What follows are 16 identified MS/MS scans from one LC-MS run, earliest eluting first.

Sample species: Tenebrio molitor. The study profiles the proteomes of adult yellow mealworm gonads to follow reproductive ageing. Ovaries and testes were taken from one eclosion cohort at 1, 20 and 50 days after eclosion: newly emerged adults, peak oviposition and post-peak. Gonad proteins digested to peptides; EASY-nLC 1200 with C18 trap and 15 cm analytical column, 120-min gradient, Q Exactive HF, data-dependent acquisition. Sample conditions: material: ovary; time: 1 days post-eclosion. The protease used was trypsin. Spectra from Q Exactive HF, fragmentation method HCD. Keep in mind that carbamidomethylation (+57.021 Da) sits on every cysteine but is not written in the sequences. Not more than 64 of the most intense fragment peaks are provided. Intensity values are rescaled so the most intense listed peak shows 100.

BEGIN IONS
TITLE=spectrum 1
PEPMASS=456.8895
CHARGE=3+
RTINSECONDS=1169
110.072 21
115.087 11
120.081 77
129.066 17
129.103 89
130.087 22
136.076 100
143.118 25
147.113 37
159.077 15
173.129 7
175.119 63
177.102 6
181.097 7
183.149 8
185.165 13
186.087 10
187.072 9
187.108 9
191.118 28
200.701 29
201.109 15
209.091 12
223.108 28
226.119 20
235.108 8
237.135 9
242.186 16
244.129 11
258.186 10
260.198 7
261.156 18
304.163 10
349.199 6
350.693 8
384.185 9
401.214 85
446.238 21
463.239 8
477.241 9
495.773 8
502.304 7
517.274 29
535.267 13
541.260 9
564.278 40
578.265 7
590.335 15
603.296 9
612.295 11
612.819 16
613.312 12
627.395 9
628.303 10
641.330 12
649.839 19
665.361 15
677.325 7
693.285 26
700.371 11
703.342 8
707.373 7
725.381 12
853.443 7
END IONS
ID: YKDVNGQYPER
Confidence: very strong
Bond coverage: 6 of 10
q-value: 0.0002
Labelled peaks:
136.076 Y immonium
175.119 y(1)+
201.109 y(3)++
304.163 y(2)+
384.185 y(3)-NH3+
401.214 y(3)+
564.278 y(4)+
603.296 y(10)++
677.325 b(6)+

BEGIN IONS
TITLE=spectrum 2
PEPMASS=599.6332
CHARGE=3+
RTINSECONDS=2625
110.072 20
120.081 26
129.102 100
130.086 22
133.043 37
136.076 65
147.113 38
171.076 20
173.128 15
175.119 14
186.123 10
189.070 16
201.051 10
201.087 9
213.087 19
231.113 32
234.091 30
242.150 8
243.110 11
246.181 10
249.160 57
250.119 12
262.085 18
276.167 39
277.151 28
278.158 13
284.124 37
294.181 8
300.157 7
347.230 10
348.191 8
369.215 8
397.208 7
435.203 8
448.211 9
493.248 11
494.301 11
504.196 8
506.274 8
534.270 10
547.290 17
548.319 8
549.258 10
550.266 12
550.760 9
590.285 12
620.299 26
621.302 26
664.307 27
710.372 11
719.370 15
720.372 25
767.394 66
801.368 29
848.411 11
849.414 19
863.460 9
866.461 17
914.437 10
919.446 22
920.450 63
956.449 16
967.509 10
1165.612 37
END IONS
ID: CTNGAKPTTVGSEFTVK
Confidence: very strong
Bond coverage: 10 of 16
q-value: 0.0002
Labelled peaks:
120.081 F immonium
129.102 y(1)-H2O+
130.086 y(1)-NH3+
133.043 a(1)+
147.113 y(1)+
234.091 a(2)+
243.110 NGA internal
246.181 y(2)+
262.085 b(2)+
300.157 PTT internal
347.230 y(3)+
494.301 y(4)+
710.372 y(6)+
767.394 y(7)+
866.461 y(8)+
967.509 y(9)+
1165.612 y(11)+
Probably co-isolated: YLAEVATGDTR, 2+, precursor 598.30. Ions: y(1)+ 175.119, y(2)+ 276.167, b(3)+ 348.191, y(6)+ 620.299, y(7)+ 719.370, y(8)+ 848.411, y(9)+ 919.446

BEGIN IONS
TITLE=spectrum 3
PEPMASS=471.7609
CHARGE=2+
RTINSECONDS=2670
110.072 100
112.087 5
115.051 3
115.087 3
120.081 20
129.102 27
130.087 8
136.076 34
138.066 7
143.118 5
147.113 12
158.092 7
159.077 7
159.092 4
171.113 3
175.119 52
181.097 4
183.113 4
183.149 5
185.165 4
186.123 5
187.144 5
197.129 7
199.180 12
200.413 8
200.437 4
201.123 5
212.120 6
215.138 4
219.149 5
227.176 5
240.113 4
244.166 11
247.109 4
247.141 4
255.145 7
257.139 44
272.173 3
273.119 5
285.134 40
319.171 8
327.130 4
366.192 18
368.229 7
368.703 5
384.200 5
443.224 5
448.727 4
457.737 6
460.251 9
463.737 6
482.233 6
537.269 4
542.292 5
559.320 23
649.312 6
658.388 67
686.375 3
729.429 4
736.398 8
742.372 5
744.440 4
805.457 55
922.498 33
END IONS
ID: HFVVGLDR
Confidence: very strong
Bond coverage: 5 of 7
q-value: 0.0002
Labelled peaks:
110.072 H immonium
112.087 R-NH3 immonium
120.081 F immonium
143.118 GL-CO internal
158.092 y(1)-NH3+
171.113 GL internal
175.119 y(1)+
257.139 a(2)+
273.119 y(2)-NH3+
285.134 b(2)+
366.192 b(3)-H2O+
384.200 b(3)+
443.224 y(4)-NH3+
460.251 y(4)+
542.292 y(5)-NH3+
559.320 y(5)+
658.388 y(6)+
805.457 y(7)+

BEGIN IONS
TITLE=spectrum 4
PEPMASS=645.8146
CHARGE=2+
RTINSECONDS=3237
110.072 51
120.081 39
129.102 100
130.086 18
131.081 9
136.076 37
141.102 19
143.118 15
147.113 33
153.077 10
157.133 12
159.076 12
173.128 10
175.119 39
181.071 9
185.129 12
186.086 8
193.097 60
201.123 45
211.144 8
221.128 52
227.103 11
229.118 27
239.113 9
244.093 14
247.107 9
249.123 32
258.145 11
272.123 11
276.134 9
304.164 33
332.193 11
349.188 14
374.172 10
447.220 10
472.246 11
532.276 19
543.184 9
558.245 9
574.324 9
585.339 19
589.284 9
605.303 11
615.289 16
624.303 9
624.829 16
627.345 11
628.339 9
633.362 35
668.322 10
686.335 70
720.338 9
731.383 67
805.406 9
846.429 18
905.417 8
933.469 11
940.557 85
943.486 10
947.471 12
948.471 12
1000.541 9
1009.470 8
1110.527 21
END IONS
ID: TFDQLPPEESK
Confidence: strong
Bond coverage: 4 of 10
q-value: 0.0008
Labelled peaks:
120.081 F immonium
129.102 y(1)-H2O+
130.086 y(1)-NH3+
147.113 y(1)+
221.128 a(2)+
249.123 b(2)+
589.284 y(5)+
668.322 y(6)-H2O+
686.335 y(6)+

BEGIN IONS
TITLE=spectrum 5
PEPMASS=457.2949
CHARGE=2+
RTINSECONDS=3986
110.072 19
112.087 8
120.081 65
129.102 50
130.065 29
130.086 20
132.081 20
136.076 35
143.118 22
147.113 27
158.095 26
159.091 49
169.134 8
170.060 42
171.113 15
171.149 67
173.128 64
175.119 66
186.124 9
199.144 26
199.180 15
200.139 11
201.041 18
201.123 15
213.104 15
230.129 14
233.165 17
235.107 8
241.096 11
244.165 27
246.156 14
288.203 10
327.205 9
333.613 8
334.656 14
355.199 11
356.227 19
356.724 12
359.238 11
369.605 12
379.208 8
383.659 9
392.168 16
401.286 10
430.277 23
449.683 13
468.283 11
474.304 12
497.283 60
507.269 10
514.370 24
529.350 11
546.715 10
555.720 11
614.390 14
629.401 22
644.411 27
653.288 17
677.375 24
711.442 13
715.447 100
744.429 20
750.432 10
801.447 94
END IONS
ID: VVAGLSLVR
Confidence: very strong
Bond coverage: 5 of 8
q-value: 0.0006
Labelled peaks:
112.087 R-NH3 immonium
171.149 a(2)+
175.119 y(1)+
199.144 b(2)+
327.205 b(4)+
474.304 y(4)+
644.411 y(6)+
715.447 y(7)+
Probably co-isolated: IGDDLIIR, 2+, precursor 457.77. Ions: b(2)+ 171.113, y(2)+ 288.203, y(3)+ 401.286, y(4)+ 514.370, y(5)+ 629.401, y(6)+ 744.429, y(7)+ 801.447

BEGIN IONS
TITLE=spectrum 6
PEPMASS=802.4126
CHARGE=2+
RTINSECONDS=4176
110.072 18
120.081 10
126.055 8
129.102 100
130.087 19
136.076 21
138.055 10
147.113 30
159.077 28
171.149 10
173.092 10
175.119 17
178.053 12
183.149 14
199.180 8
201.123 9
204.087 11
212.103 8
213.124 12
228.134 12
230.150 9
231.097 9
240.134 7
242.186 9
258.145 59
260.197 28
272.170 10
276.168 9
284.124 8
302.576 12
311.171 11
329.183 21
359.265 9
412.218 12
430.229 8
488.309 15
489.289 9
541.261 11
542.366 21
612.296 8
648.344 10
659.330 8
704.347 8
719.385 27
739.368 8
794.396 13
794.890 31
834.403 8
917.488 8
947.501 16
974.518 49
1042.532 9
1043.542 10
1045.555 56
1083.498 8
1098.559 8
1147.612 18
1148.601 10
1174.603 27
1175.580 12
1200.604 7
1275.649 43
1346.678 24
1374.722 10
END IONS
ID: TGVATEAGDTNVEVLK
Confidence: very strong
Bond coverage: 11 of 15
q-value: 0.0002
Labelled peaks:
129.102 y(1)-H2O+
130.087 y(1)-NH3+
147.113 y(1)+
159.077 b(2)+
173.092 AT internal
228.134 GVA internal
230.150 a(3)+
231.097 TE internal
240.134 b(3)-H2O+
242.186 y(2)-H2O+
258.145 b(3)+
260.197 y(2)+
311.171 b(4)-H2O+
329.183 b(4)+
359.265 y(3)+
412.218 b(5)-H2O+
430.229 b(5)+
488.309 y(4)+
541.261 b(6)-H2O+
612.296 b(7)-H2O+
917.488 y(8)+
974.518 y(9)+
1045.555 y(10)+
1174.603 y(11)+
1275.649 y(12)+
1346.678 y(13)+

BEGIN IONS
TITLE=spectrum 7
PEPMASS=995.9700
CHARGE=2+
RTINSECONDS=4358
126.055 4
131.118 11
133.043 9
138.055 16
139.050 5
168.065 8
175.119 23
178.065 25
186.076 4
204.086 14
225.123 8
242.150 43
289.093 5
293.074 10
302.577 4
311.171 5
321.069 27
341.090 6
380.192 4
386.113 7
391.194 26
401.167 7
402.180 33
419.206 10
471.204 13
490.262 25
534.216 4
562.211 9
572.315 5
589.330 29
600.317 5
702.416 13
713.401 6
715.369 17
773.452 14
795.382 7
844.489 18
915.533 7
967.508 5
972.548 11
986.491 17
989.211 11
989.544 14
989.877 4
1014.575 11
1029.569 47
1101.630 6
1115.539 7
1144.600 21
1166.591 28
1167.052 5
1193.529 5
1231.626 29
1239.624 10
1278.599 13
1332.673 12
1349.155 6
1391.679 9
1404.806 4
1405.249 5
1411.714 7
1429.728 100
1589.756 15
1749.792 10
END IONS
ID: LQCCPTSDGGAAAIVVSER
Confidence: very strong
Bond coverage: 16 of 18
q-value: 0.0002
Labelled peaks:
133.043 C(cam) immonium
175.119 y(1)+
225.123 b(2)-NH3+
242.150 b(2)+
293.074 CC-CO internal
321.069 CC internal
391.194 y(3)+
401.167 PTSD internal
402.180 b(3)+
490.262 y(4)+
534.216 a(4)+
562.211 b(4)+
589.330 y(5)+
702.416 y(6)+
715.369 y(15)++
773.452 y(7)+
795.382 y(16)++
844.489 y(8)+
915.533 y(9)+
972.548 y(10)+
1029.569 y(11)+
1144.600 y(12)+
1231.626 y(13)+
1332.673 y(14)+
1411.714 y(15)-H2O+
1429.728 y(15)+
1589.756 y(16)+
1749.792 y(17)+

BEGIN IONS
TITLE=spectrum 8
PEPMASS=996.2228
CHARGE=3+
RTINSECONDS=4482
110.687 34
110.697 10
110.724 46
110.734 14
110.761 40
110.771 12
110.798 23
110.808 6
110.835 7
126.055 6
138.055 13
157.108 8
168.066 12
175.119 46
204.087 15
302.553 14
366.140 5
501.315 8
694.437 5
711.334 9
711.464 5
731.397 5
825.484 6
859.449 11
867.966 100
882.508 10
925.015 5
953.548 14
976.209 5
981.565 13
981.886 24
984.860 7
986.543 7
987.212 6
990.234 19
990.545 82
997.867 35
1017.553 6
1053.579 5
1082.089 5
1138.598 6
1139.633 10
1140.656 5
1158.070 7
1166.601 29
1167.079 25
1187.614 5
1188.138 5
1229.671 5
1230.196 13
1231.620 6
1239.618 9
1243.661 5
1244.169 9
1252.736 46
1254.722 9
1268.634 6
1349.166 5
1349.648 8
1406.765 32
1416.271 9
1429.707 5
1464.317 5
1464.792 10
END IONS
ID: RVVISRPTGPSGQGNLDISVAGPNIPTKR
Confidence: strong
Bond coverage: 8 of 28
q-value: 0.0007
Labelled peaks:
157.108 y(1)-H2O+
175.119 y(1)+
501.315 y(4)+
694.437 b(6)-NH3+
711.464 b(6)+
825.484 y(7)+
859.449 b(17)-NH3++
867.966 b(17)++
882.508 y(8)+
953.548 y(9)+
990.234 prec-H2O+++
990.545 prec-NH3+++
1017.553 b(20)++
1138.598 y(23)++
1139.633 y(11)+
1243.661 b(25)++
1244.169 b(25)++ isotope
1252.736 y(12)+
1406.765 b(28)++

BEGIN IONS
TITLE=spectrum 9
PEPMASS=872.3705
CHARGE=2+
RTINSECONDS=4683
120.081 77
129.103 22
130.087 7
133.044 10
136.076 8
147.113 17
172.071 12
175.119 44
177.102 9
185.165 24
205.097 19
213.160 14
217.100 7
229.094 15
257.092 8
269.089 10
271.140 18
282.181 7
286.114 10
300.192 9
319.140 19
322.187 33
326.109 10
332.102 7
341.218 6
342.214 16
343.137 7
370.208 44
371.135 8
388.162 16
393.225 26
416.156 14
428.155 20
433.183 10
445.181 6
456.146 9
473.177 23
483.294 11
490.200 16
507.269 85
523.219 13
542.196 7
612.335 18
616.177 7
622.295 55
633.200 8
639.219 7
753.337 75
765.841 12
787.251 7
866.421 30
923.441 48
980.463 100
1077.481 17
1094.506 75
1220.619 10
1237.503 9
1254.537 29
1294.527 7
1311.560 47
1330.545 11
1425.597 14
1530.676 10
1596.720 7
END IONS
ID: FGNNGCNGGLMDNAFR
Confidence: very strong
Bond coverage: 14 of 15
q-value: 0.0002
Labelled peaks:
120.081 F immonium
133.044 C(cam) immonium
172.071 GN internal
175.119 y(1)+
177.102 a(2)+
205.097 b(2)+
229.094 NN internal
286.114 GNN internal
319.140 b(3)+
322.187 y(2)+
332.102 NGC internal
343.137 GNNG internal
393.225 y(3)+
416.156 b(4)-NH3+
433.183 b(4)+
473.177 b(5)-NH3+
490.200 b(5)+
507.269 y(4)+
622.295 y(5)+
753.337 y(6)+
866.421 y(7)+
923.441 y(8)+
980.463 y(9)+
1077.481 y(10)-NH3+
1094.506 y(10)+
1237.503 y(11)-NH3+
1254.537 y(11)+
1294.527 y(12)-NH3+
1311.560 y(12)+
1425.597 y(13)+

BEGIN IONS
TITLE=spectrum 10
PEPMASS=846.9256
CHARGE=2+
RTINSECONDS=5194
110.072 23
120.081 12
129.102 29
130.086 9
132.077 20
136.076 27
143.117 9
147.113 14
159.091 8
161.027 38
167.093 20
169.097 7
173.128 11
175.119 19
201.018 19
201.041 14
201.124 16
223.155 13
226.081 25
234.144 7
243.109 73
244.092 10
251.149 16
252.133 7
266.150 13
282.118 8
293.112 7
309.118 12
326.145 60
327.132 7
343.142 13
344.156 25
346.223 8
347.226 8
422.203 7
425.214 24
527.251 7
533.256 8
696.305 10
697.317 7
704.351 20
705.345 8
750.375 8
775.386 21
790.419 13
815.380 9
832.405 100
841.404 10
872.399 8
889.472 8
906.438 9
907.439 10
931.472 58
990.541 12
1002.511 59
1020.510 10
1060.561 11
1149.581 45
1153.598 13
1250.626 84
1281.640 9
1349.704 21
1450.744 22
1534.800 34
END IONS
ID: NQTVTFAVGAGNFGGPR
Confidence: very strong
Bond coverage: 10 of 16
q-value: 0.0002
Labelled peaks:
120.081 F immonium
173.128 TV-CO internal
175.119 y(1)+
201.124 TV internal
226.081 b(2)-NH3+
243.109 b(2)+
326.145 b(3)-H2O+
327.132 b(3)-NH3+
344.156 b(3)+
425.214 b(4)-H2O+
527.251 b(5)-NH3+
704.351 y(7)+
775.386 y(8)+
815.380 y(9)-NH3+
832.405 y(9)+
931.472 y(10)+
1002.511 y(11)+
1149.581 y(12)+
1250.626 y(13)+
1349.704 y(14)+
1450.744 y(15)+

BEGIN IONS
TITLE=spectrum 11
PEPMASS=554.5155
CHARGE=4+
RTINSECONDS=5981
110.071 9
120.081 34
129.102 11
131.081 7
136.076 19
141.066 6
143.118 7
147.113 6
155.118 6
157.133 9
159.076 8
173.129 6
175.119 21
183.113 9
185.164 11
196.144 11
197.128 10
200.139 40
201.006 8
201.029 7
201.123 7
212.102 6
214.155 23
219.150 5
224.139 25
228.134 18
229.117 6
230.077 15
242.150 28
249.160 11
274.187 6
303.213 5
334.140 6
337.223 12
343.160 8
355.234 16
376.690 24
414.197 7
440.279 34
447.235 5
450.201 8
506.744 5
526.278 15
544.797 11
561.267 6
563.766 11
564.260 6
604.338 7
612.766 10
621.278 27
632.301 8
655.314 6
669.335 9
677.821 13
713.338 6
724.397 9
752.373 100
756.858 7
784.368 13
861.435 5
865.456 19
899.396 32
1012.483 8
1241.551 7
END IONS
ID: NLADFAASALDNIDDDNHKR
Confidence: very strong
Bond coverage: 14 of 19
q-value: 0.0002
Labelled peaks:
110.071 H immonium
120.081 F immonium
175.119 y(1)+
200.139 a(2)+
228.134 b(2)+
303.213 y(2)+
334.140 ADF internal
343.160 LDN internal
414.197 b(4)+
450.201 y(7)++
506.744 y(8)++
561.267 b(5)+
563.766 y(9)++
612.766 y(10)-NH3++
621.278 y(10)++
632.301 b(6)+
677.821 y(11)++
713.338 y(12)++
756.858 y(13)++
784.368 y(6)+
899.396 y(7)+
1012.483 y(8)+
1241.551 y(10)+

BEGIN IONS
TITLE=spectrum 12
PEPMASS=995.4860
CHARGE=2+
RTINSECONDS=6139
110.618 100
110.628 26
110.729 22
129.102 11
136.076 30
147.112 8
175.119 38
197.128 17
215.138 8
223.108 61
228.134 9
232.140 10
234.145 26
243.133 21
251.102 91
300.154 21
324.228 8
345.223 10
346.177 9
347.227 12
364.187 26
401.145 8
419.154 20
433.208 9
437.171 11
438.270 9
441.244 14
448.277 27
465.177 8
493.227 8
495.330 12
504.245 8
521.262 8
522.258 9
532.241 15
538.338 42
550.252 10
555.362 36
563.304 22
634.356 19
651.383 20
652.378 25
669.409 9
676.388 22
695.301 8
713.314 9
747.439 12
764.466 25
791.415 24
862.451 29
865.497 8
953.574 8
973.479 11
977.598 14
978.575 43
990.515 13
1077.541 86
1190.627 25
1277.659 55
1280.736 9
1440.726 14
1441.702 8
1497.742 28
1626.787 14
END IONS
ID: SYIEGYSISQADLDTLSK
Confidence: very strong
Bond coverage: 16 of 17
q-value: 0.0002
Labelled peaks:
129.102 y(1)-H2O+
136.076 Y immonium
147.112 y(1)+
197.128 TL-H2O internal
215.138 TL internal
223.108 a(2)+
234.145 y(2)+
243.133 IE internal
251.102 b(2)+
300.154 IEG internal
346.177 b(3)-H2O+
347.227 y(3)+
364.187 b(3)+
448.277 y(4)+
493.227 b(4)+
522.258 a(5)+
532.241 b(5)-H2O+
550.252 b(5)+
563.304 y(5)+
676.388 y(6)+
695.301 b(6)-H2O+
713.314 b(6)+
791.415 y(7)+
862.451 y(8)+
973.479 y(9)-NH3+
990.515 y(9)+
1077.541 y(10)+
1190.627 y(11)+
1277.659 y(12)+
1440.726 y(13)+
1497.742 y(14)+
1626.787 y(15)+

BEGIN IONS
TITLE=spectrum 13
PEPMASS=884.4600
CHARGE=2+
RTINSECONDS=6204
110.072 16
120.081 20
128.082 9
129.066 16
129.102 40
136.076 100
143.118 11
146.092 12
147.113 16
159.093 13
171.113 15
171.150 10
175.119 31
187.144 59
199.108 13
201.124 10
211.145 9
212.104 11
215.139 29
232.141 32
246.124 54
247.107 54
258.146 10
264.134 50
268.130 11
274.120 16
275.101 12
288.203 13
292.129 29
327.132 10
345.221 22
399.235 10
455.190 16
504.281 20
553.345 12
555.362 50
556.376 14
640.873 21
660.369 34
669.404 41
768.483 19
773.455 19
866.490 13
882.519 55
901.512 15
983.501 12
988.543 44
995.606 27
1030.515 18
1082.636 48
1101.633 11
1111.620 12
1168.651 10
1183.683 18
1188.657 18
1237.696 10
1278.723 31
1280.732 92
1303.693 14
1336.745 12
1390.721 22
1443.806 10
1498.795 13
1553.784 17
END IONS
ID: TIYSDSLSQLGVSELR
Confidence: very strong
Bond coverage: 12 of 15
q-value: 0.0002
Labelled peaks:
136.076 Y immonium
175.119 y(1)+
187.144 a(2)+
215.139 b(2)+
288.203 y(2)+
399.235 y(3)-H2O+
504.281 y(4)+
660.369 y(6)+
773.455 y(7)+
901.512 y(8)+
988.543 y(9)+
1101.633 y(10)+
1188.657 y(11)+
1303.693 y(12)+
1390.721 y(13)+
1553.784 y(14)+

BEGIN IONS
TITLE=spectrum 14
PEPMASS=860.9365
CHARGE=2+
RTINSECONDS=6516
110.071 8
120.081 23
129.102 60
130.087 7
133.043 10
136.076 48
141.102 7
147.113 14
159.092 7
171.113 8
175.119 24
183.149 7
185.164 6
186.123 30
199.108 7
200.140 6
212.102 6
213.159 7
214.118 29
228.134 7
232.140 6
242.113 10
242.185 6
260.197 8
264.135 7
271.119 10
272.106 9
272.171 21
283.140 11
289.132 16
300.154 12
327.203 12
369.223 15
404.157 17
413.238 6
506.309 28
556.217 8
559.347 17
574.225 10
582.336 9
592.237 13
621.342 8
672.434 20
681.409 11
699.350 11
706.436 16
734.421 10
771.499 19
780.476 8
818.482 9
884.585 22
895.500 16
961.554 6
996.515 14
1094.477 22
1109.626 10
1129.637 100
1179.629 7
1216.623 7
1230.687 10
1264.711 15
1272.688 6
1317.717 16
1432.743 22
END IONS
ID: CKDSTPANIIDALFR
Confidence: very strong
Bond coverage: 9 of 14
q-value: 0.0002
Labelled peaks:
120.081 F immonium
133.043 a(1)+
175.119 y(1)+
271.119 b(2)-H2O+
272.106 b(2)-NH3+
283.140 PAN internal
289.132 b(2)+
300.154 IDA internal
404.157 b(3)+
413.238 IIDA internal
506.309 y(4)+
574.225 b(5)-H2O+
592.237 b(5)+
621.342 y(5)+
734.421 y(6)+
961.554 y(8)+
1129.637 y(10)+
1230.687 y(11)+
1317.717 y(12)+
1432.743 y(13)+

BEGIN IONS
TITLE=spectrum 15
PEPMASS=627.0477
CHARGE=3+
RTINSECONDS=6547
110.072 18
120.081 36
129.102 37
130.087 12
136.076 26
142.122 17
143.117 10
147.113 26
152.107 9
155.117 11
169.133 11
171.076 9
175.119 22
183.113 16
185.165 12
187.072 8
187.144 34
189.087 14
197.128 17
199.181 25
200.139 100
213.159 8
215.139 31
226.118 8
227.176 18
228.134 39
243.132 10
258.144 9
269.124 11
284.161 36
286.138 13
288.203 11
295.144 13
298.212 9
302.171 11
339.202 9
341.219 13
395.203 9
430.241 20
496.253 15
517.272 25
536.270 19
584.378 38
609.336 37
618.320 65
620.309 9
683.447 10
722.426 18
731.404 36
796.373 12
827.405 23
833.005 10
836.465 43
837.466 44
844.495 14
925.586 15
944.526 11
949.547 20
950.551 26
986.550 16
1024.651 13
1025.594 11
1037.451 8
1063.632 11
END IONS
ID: LTGEVLEIVNKVPQLVK
Confidence: strong
Bond coverage: 6 of 16
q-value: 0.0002
Labelled peaks:
129.102 y(1)-H2O+
130.087 y(1)-NH3+
147.113 y(1)+
187.144 a(2)+
197.128 b(2)-H2O+
215.139 b(2)+
584.378 y(5)+
683.447 y(6)+
833.005 y(15)++
837.466 b(8)-H2O+
925.586 y(8)+
1024.651 y(9)+

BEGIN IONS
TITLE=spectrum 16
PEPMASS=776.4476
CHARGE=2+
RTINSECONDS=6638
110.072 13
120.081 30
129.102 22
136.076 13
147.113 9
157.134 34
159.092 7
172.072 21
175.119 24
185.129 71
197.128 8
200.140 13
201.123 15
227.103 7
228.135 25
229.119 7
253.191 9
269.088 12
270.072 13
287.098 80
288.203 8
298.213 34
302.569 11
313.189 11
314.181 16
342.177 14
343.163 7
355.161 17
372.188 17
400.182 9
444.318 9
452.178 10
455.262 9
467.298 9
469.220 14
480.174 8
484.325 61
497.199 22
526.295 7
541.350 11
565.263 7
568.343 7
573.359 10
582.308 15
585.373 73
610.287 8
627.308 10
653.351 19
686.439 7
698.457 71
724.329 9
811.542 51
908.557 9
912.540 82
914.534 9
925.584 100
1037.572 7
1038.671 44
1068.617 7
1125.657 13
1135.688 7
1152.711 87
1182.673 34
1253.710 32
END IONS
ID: GNDINLNLITPVLR
Confidence: very strong
Bond coverage: 11 of 13
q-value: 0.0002
Labelled peaks:
172.072 b(2)+
175.119 y(1)+
197.128 PV internal
200.140 IN-CO internal
201.123 DI-CO internal
228.135 IN internal
229.119 DI internal
269.088 b(3)-H2O+
270.072 b(3)-NH3+
287.098 b(3)+
288.203 y(2)+
342.177 NLN internal
343.163 NDI internal
372.188 a(4)+
400.182 b(4)+
455.262 INLN internal
467.298 y(4)-NH3+
484.325 y(4)+
497.199 b(5)-NH3+
568.343 y(5)-NH3+
585.373 y(5)+
610.287 b(6)-NH3+
627.308 b(6)+
698.457 y(6)+
724.329 b(7)-NH3+
811.542 y(7)+
908.557 y(8)-NH3+
925.584 y(8)+
1038.671 y(9)+
1135.688 y(10)-NH3+
1152.711 y(10)+